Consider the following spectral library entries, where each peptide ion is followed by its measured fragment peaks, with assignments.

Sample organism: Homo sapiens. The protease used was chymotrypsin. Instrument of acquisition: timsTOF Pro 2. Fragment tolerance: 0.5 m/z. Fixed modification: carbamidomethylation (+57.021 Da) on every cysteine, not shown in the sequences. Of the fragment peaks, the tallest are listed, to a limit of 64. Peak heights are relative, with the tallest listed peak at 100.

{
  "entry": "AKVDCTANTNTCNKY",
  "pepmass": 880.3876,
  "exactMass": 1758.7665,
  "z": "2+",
  "ions": {"299.24": [31, "b3"],"310.21": [22, "y2"],"414.27": [41, "b4"],"415.26": [12, "b4 M+1"],"422.20": 22,"424.25": [48, "y3"],"432.20": 22,"503.25": 24,"544.23": 35,"574.29": [97, "b5"],"591.25": 33,"598.70": 37,"613.80": 27,"618.73": 24,"633.29": 53,"662.69": 28,"663.71": 38,"675.34": [21, "b6"],"685.32": [41, "y5"],"686.30": [24, "y5 M+1"],"713.42": 30,"717.82": 18,"745.38": 26,"751.56": 13,"763.53": 34,"781.35": 27,"783.33": 20,"789.86": 24,"789.87": [100, "b14²⁺"],"797.41": 27,"799.36": [34, "y6"],"800.86": 59,"805.44": 42,"834.89": 15,"836.38": 36,"844.89": [29, "y14²⁺"],"849.38": 18,"857.91": 37,"861.96": 30,"864.44": 12,"869.86": 23,"869.95": 23,"870.32": 22,"871.38": 26,"871.40": [82, "prec-H2O²⁺"],"871.88": 38,"871.90": 16,"872.37": 57,"872.39": 22,"872.84": 23,"873.89": 35,"877.30": 33,"882.40": 50,"882.88": 35,"886.10": 12,"961.45": [26, "b9"],"1014.42": [80, "y8"],"1085.45": [29, "y9"],"1093.47": 25,"1246.53": 15,"1337.52": 24,"1338.50": 24,"1346.50": [22, "y11"],"1347.50": [20, "y11 M+1"]}
}
Probability correct: 0.99

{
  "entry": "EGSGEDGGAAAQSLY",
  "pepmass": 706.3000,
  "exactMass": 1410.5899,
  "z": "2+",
  "ions": {"279.17": 27,"287.17": 7,"295.20": [19, "y2"],"382.23": [22, "y3"],"442.19": [22, "b5-H2O"],"451.70": 10,"451.72": 8,"460.20": [18, "b5"],"477.22": 10,"511.28": 7,"515.73": 10,"528.22": 10,"532.73": 9,"536.24": 10,"541.24": 24,"541.74": 9,"543.28": 8,"545.75": 7,"546.35": 10,"550.24": 100,"550.74": 37,"551.24": 15,"557.21": [11, "b6-H2O"],"559.25": 69,"559.75": 38,"560.25": 16,"575.22": [7, "b6"],"576.22": 7,"581.31": [25, "y5"],"581.72": 13,"591.67": 9,"600.26": 11,"606.78": 13,"607.28": 28,"614.23": [11, "b7-H2O"],"644.34": 12,"644.68": 30,"645.01": 19,"671.24": [18, "b8-H2O"],"673.38": 9,"689.26": [8, "b8"],"742.28": [22, "b9-H2O"],"756.84": 7,"760.28": [31, "b9"],"761.28": [16, "b9 M+1"],"779.95": 8,"813.31": [10, "b10-H2O"],"813.45": 7,"814.30": 10,"831.32": [53, "b10"],"832.32": [26, "b10 M+1"],"884.33": [19, "b11-H2O"],"902.35": [57, "b11"],"903.35": [25, "b11 M+1"],"918.46": 8,"919.38": 17,"1030.40": [48, "b12"],"1031.40": [17, "b12 M+1"],"1099.41": [57, "b13-H2O"],"1100.42": [46, "b13-H2O M+1"],"1117.42": [39, "b13"],"1118.42": [22, "b13 M+1"],"1135.43": 12,"1136.43": 7}
}
Probability correct: 0.99

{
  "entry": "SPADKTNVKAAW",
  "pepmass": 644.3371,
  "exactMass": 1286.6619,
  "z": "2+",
  "ions": {"205.13": [8, "y1"],"276.17": [9, "y2"],"302.15": 7,"347.20": [10, "y3"],"371.18": [35, "b4"],"412.24": 10,"439.54": 8,"462.79": 9,"463.79": 9,"465.31": 8,"471.29": [26, "a5"],"475.29": [29, "y4"],"476.29": 16,"493.30": 8,"498.29": 8,"498.80": 9,"499.28": [33, "b5"],"506.80": [53, "b10²⁺"],"506.83": 12,"507.30": 26,"507.31": 8,"507.80": 22,"528.32": 11,"530.70": 9,"542.32": [100, "b11²⁺"],"542.82": 63,"543.32": 23,"544.77": 9,"552.30": 9,"552.32": [10, "y10²⁺"],"552.65": 9,"564.31": 8,"578.67": 10,"588.81": 11,"591.67": 10,"600.32": [18, "b6"],"601.35": 25,"602.36": 12,"613.35": 41,"615.07": 10,"620.34": 8,"621.35": 28,"622.37": 15,"623.84": 28,"628.99": 8,"633.62": 11,"635.35": [39, "prec-H2O²⁺"],"635.85": 26,"636.83": 20,"702.77": 8,"729.68": 10,"777.80": 10,"789.43": [15, "y7"],"789.45": 8,"813.42": [40, "b8"],"814.41": [21, "b8 M+1"],"828.47": 14,"854.47": 8,"899.49": [9, "y8-H2O"],"917.52": [22, "y8"],"941.51": [18, "b9"],"1012.53": [17, "b10"],"1013.54": [9, "b10 M+1"],"1032.54": [11, "y9"]}
}
Probability correct: 0.99